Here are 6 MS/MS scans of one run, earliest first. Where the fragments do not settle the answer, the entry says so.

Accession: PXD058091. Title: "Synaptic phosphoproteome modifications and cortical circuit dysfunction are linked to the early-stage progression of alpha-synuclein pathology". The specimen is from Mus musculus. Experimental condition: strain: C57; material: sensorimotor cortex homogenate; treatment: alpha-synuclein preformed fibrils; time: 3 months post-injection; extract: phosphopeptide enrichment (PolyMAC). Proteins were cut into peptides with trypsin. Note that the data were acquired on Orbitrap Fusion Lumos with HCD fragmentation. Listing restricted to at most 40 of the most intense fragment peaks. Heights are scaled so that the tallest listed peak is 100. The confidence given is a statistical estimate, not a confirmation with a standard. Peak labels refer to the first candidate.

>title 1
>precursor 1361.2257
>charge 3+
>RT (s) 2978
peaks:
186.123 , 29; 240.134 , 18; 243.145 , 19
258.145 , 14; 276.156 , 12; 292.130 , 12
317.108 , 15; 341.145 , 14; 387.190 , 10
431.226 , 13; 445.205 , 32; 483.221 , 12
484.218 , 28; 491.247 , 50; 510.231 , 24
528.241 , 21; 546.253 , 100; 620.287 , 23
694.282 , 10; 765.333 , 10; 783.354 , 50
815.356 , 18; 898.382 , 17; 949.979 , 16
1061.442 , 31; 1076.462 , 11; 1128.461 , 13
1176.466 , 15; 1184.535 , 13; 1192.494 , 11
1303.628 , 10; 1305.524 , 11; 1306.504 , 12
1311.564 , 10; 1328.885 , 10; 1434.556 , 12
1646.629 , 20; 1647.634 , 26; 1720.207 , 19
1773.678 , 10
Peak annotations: y(2) +EK = 276.156; y(4) +SQ = 491.247; y(5) +E = 620.287; y(6) +Y = 783.354; y(7) +D = 898.382; y(8) +Y = 1061.442; y(9) +D = 1176.466; y(10) +E = 1305.524; y(11) +E = 1434.556; y(13) +PD = 1646.629; b(4) = 317.108; b(5) +K = 445.205; b(6) +T = 546.253; b(9) +PGD = 815.356; b(11) +FN = 1076.462; y(2)-H2O = 258.145; y(3)-NH3 = 387.190; y(6)-H2O = 765.333; b(6)-H2O = 528.241; int. GK = 186.123; int. GGK = 243.145; int. YQ = 292.130; int. PEN = 341.145; int. PENAA = 483.221; int. PGDFNY = 694.282; y(13) 13C = 1647.634
Proposed sequence: DSGGKTPGDFNYAYQKPENAAGS[+79.9663]PDEEDYDYESQEK
Reliability: good, 85%

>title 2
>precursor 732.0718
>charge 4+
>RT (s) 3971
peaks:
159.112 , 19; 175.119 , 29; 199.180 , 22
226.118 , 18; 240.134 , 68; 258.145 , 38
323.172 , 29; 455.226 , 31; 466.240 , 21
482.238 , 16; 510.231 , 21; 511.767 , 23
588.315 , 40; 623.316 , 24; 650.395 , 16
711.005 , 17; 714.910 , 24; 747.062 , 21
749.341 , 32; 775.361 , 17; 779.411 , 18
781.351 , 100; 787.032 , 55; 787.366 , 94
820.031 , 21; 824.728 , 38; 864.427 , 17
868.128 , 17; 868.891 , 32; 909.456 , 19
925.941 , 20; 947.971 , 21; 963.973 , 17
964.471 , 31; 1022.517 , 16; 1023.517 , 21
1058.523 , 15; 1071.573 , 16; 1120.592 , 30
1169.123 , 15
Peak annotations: nothing assigned
Proposed sequence: unknown

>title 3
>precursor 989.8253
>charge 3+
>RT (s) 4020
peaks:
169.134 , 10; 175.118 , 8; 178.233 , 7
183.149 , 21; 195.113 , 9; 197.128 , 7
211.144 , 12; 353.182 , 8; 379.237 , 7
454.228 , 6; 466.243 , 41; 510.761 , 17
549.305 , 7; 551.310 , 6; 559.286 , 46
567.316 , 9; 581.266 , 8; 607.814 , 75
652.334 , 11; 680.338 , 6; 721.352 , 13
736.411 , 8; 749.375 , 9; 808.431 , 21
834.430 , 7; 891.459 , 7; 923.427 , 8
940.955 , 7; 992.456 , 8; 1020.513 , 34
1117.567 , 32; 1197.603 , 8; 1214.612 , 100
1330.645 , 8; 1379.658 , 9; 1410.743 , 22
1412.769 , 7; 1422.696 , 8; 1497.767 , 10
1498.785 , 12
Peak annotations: y(1) +R = 175.118; y(4) +GFS = 466.243; y(5) +D = 581.266; y(6) +V = 680.338; y(7) +K = 808.431; y(9) +PD = 1020.513; y(9)(2+) = 510.761; y(10) +P = 1117.567; y(10)(2+) = 559.286; y(11) +P = 1214.612; y(11)(2+) = 607.814; y(13) +PV = 1410.743; y(14) +S = 1497.767; y(16)(2+) +GL = 834.430; y(26)(2+) = 1330.645; b(2) +LP = 211.144; b(4) +PA = 379.237; b(6) +ST = 567.316; y(11)-NH3 = 1197.603; b(6)-H2O = 549.305; a(2) = 183.149; int. PV-CO = 169.134; int. PP = 195.113; int. PV = 197.128; int. PPAS = 353.182; int. PPAST = 454.228; int. PPDKVD = 652.334
Proposed sequence: LPPASTPTSPSS[+79.9663]PGLSPVPPPDKVDGFSR
Reliability: speculative, 30%
Alternative assignments: LPPASTPTS[+79.9663]PSSPGLSPVPPPDKVDGFSR [speculative, 30%]; LPPASTPTSPSSPGLS[+79.9663]PVPPPDKVDGFSR [speculative, 20%]; LPPASTPTSPS[+79.9663]SPGLSPVPPPDKVDGFSR [speculative, 10%]
Too few site-determining ions to place the modification firmly.

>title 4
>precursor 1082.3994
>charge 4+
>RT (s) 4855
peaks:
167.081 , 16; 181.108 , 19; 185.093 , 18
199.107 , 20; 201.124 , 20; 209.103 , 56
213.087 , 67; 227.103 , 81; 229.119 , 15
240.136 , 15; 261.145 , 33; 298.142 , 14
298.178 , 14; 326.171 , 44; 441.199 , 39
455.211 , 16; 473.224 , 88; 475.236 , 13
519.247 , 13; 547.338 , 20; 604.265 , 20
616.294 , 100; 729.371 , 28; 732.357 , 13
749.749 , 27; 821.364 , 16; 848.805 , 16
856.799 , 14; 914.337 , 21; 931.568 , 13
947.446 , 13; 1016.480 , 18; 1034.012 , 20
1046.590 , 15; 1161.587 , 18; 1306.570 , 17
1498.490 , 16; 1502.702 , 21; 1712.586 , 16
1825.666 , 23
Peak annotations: y(2) +LE = 261.145; y(4) +PD = 473.224; y(5) +M = 604.265; y(6) +K = 732.357; b(13) = 1498.490; b(13)(2+) = 749.749; b(15) +VD = 1712.586; b(15)(2+) = 856.799; b(16) +L = 1825.666; y(4)-H2O = 455.211; int. DLP = 326.171; int. PEVD = 441.199
Proposed sequence: FSEM[+15.9949]MDHMGGDEDVDLPEVDGADDDSQDS[+79.9663]DDEKMPDLE
Reliability: speculative, 25%
Alternative assignments: FSEM[+15.9949]MDHMGGDEDVDLPEVDGADDDS[+79.9663]QDSDDEKMPDLE [speculative, 15%]; FSEMM[+15.9949]DHMGGDEDVDLPEVDGADDDS[+79.9663]QDSDDEKMPDLE [speculative, 10%]; FSEMMDHM[+15.9949]GGDEDVDLPEVDGADDDS[+79.9663]QDSDDEKMPDLE [speculative, 10%]
Too few site-determining ions to place the modification firmly.

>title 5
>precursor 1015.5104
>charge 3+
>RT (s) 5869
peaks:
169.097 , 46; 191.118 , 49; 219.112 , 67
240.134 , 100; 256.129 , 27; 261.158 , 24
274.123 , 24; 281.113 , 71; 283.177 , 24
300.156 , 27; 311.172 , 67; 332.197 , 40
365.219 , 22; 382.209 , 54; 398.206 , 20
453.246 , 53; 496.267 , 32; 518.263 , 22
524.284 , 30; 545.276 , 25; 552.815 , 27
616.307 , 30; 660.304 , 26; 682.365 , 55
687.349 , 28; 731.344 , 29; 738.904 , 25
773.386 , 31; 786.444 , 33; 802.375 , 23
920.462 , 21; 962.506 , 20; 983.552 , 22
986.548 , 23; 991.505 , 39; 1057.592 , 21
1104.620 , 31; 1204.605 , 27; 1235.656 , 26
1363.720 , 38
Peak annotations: b(2) +IC[+57.0215] = 274.123; b(8)(2+) = 496.267; b(9) +I = 1104.620; b(9)(2+) = 552.815; b(10) +M = 1235.656; b(11) +Q = 1363.720; b(11)(2+) = 682.365; b(12)(2+) +L = 738.904; b(13)-H2O(2+) = 786.444
Proposed sequence: IC[+57.0215]KPLHELIMQLLEET[+79.9663]PEEKQTTIA
Reliability: tentative, 55%
Alternative assignments: IC[+57.0215]KPLHELIMQLLEETPEEKQT[+79.9663]TIA [speculative, 20%]; IC[+57.0215]KPLHELIMQLLEETPEEKQTT[+79.9663]IA [speculative, 15%]
Too few site-determining ions to place the modification firmly.

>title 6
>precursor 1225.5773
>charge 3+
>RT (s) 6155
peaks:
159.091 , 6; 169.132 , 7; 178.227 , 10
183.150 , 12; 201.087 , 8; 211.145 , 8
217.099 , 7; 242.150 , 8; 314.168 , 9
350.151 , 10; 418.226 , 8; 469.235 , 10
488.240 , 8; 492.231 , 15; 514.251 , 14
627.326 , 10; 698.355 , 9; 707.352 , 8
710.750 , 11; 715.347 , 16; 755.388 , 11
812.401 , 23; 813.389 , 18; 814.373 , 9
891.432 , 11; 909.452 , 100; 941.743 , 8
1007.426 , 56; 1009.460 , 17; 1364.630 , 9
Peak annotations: y(4) = 418.226; y(9) = 1007.426; b(2) +EA = 201.087; b(5) +EAL = 514.251; b(6) +L = 627.326; b(7) +Q = 755.388; y(7)-H3PO4 = 715.347; y(8)-H3PO4 = 812.401; y(9)-H3PO4 = 909.452; int. PI-CO = 183.150; int. PI = 211.145; int. LQ = 242.150; int. EAL = 314.168; int. YW = 350.151; imm W = 159.091
Proposed sequence: EAEALLQSMGLTTDSPIVFSEYWVPPPMS[+79.9663]PSSK
Reliability: good, 85%